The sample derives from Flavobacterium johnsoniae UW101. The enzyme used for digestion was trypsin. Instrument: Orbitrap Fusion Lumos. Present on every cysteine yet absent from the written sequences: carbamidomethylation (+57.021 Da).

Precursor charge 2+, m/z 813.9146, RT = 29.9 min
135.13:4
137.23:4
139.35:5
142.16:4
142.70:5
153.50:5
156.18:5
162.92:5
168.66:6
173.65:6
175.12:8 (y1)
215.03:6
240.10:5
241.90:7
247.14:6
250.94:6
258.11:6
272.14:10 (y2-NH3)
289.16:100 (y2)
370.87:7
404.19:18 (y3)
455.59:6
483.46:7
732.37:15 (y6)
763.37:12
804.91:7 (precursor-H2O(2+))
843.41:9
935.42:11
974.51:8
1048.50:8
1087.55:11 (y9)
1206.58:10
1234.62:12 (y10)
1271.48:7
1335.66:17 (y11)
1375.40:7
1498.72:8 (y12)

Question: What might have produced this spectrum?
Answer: KYTFNLQNTIDNR - 99%

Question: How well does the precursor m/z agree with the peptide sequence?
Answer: Error in ppm: -0.9 (calculated m/z 813.9154).

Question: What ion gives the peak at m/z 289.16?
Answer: m/z 289.16, ion y2, the last 2 residues (NR), charge 1+.